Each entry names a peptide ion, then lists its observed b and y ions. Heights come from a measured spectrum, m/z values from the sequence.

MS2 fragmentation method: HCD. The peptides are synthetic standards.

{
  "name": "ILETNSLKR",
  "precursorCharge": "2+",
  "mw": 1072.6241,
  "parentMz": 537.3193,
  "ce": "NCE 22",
  "mass": [175.119,227.175,303.214,356.218,359.714,416.298,424.235,457.266,480.777,503.330,617.373,718.421,771.425,847.463,899.520,960.547],
  "h": [14,67,4,16,6,4,67,3,80,8,11,39,3,100,3,7],
  "label": ["y1","b2","y2","b3","y6++","y3","y7++","b4","y8++","y4","y5","y6","b7","y7","b8","y8"]
}

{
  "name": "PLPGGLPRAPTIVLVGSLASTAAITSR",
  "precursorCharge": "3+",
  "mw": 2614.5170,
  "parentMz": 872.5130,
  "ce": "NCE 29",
  "mass": [175.119,211.144,262.151,363.199,476.283,547.320,585.853,618.357,635.388,691.930,719.405,741.464,769.974,806.437,877.474,990.558,1077.590,1134.611,1203.197,1233.680,1269.768,1346.764],
  "h": [53,69,15,15,18,20,11,26,41,52,28,11,17,86,100,26,41,95,64,36,25,12],
  "label": ["y1","b2","y2","y3","y4","y5","b12++","y6","b13++","b14++","y7","b15++","b16++","y8","y9","y10","y11","y12","y25++","y13","b13","y14"]
}

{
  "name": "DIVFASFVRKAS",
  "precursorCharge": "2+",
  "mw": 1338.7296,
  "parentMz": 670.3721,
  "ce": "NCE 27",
  "mass": [106.050,177.087,229.118,305.182,328.187,461.283,475.255,506.782,518.285,546.292,556.317,560.352,612.859,617.851,707.420,794.452,865.489,1012.557,1111.626],
  "h": [17,10,92,5,70,7,21,60,7,15,100,16,22,45,35,67,62,75,24],
  "label": ["y1","y2","b2","y3","b3","y4","b4","y9++","b9++","b5","y10++","y5","y11++","b11++","y6","y7","y8","y9","y10"]
}

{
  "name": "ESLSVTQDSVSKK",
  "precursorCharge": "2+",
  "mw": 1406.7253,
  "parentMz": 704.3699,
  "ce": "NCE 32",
  "mass": [147.113,217.082,275.208,330.166,362.240,417.198,446.740,461.308,496.275,539.791,548.340,596.333,639.849,663.367,791.426,892.473,991.542,1078.574,1191.658],
  "h": [12,20,6,6,18,5,7,5,6,14,17,16,5,15,19,100,38,52,11],
  "label": ["y1","b2","y2","b3","y3","b4","y8++","y4","y9++","y10++","y5","y11++","y12++","y6","y7","y8","y9","y10","y11"]
}

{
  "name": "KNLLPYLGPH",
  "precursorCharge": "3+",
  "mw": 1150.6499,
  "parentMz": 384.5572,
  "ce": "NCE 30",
  "mass": [156.077,212.121,235.160,243.145,253.130,283.687,310.151,342.179,356.229,423.235,469.313,566.366,586.298,683.351,729.429],
  "h": [59,6,1,10,54,2,97,29,50,100,98,36,40,26,25],
  "label": ["y1","y4++","b4++","b2","y2","b5++","y3","y6++","b3","y4","b4","b5","y5","y6","b6"]
}

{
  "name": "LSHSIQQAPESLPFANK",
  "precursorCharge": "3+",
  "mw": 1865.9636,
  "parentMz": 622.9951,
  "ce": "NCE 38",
  "mass": [147.113,201.123,261.156,288.661,332.193,333.682,338.182,397.711,425.214,479.261,501.766,538.298,576.314,666.357,689.398,776.430,794.416,865.453,905.473,1002.525],
  "h": [9,5,22,4,22,11,17,3,27,11,10,16,100,29,9,21,16,10,12,28],
  "label": ["y1","b2","y2","y5++","y3","b6++","b3","b7++","b4","y4","y9++","b5","y5","b6","y6","y7","b7","b8","y8","y9"]
}

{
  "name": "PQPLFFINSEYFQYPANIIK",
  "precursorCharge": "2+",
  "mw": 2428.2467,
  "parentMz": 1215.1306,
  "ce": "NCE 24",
  "mass": [226.119,436.255,583.324,655.414,730.392,818.477,843.476,1093.604,1102.575,1173.594,1256.667,1472.742,1586.785],
  "h": [92,41,42,76,48,33,30,23,100,22,28,45,70],
  "label": ["b2","b4","b5","y6","b6","y7","b7","y9","y18++","b10","y10","y12","y13"]
}

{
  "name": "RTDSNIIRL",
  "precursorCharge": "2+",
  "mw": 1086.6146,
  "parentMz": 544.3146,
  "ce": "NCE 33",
  "mass": [132.102,258.156,288.203,373.183,401.287,460.215,478.767,574.258,628.414,687.342,715.446,800.426,830.473,931.521],
  "h": [12,7,10,96,8,8,79,61,7,100,96,52,31,52],
  "label": ["y1","b2","y2","b3","y3","b4","b8++","b5","y5","b6","y6","b7","y7","y8"]
}

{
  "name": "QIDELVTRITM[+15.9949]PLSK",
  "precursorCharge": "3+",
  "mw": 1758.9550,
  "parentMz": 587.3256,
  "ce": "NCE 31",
  "mass": [147.113,234.145,242.150,444.282,531.802,581.337,637.879,692.365,702.400,759.913,816.455],
  "h": [10,10,4,9,14,100,24,4,18,45,4],
  "label": ["y1","y2","b2","y4","y9++","y10++","y11++","y6","y12++","y13++","y14++"]
}

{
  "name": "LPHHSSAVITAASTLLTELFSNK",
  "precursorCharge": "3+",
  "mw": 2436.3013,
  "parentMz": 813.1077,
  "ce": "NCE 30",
  "mass": [147.113,261.156,348.188,415.219,471.761,495.256,522.285,557.804,593.322,608.340,737.383,743.904,829.432,838.430,850.970,942.516,951.515,1064.599,1165.646,1252.678],
  "h": [11,38,22,13,10,25,20,19,43,12,27,12,25,45,11,27,100,14,13,14],
  "label": ["y1","y2","y3","b8++","b9++","y4","b10++","b11++","b12++","y5","y6","b15++","b8","y7","b17++","b9","y8","y9","y10","y11"]
}

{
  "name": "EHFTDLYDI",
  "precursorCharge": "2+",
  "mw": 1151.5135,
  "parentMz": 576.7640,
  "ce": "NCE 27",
  "mass": [132.102,247.129,267.109,372.172,410.192,414.177,453.703,511.217,515.225,630.252,743.336,906.399,1021.426],
  "h": [46,74,14,1,4,19,2,1,5,35,100,45,52],
  "label": ["y1","y2","b2","b6++","y3","b3","b7++","b8++","b4","b5","b6","b7","b8"]
}

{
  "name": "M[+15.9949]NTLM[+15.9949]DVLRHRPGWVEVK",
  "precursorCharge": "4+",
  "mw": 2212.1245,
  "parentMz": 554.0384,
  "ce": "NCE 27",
  "mass": [147.113,246.181,262.086,363.133,492.625,530.967,579.979,617.673,622.300,651.356,656.657,689.370,984.483],
  "h": [30,54,32,10,24,11,47,62,4,100,16,37,6],
  "label": ["y1","y2","b2","b3","y12+++","y13+++","y14+++","y15+++","b10++","y16+++","b16+++","y17+++","b16++"]
}

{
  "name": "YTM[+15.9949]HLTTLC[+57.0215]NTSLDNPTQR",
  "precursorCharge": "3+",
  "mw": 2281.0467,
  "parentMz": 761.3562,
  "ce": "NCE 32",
  "mass": [175.119,251.143,265.118,303.178,404.225,412.154,501.278,549.213,615.321,626.278,662.297,676.802,730.348,763.344,843.432,864.392,930.464,977.476,1031.512,1137.507,1145.555,1251.550,1305.585],
  "h": [22,8,3,9,8,3,88,12,92,6,21,6,100,16,64,19,74,26,28,11,16,5,4],
  "label": ["y1","y4++","b2","y2","y3","b3","y4","b4","y5","b10++","b5","b11++","y6","b6","y7","b7","y8","b8","y9","b9","y10","b10","y11"]
}